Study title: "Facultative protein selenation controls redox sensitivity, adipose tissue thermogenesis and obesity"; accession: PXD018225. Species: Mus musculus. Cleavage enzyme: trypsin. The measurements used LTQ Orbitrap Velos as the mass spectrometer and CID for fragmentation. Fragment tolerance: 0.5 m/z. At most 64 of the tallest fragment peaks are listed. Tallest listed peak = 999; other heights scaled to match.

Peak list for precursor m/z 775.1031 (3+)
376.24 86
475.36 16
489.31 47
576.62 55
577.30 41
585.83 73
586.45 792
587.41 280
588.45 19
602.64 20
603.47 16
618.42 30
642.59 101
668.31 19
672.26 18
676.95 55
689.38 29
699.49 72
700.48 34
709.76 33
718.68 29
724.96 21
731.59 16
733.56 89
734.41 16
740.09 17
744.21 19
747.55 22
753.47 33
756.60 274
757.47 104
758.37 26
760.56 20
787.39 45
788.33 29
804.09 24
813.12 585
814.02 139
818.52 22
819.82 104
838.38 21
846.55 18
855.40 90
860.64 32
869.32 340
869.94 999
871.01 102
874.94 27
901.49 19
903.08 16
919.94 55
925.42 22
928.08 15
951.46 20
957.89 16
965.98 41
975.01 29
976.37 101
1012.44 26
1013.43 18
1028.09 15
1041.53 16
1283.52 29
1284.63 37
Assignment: [TMT6plex]-C[Nethylmaleimide]ITDPQTGLC[Nethylmaleimide]LLPLK[TMT6plex]
Confidence in the match: firm
Chemical formula: C99[13C]8H177N21[15N]2O29S2
Matched intensity: 63%
Backbone bonds with an ion: 9 of 14
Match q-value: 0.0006
From protein: Plectin (Plec, Q9QXS1)
Species: Mus musculus
Neutral mass: 2322.287 Da
Marked peaks:
376.24 y1
489.31 y2
585.83 b8++
586.45 y3
587.41 y3 M+1
642.59 b9++
699.49 y4
700.48 y4 M+1
756.60 b10++
787.39 b4
788.33 b4 M+1
804.09 b11-H2O++
813.12 b11++
869.94 b12++
1012.44 b6
1013.43 b6 M+1
1283.52 b9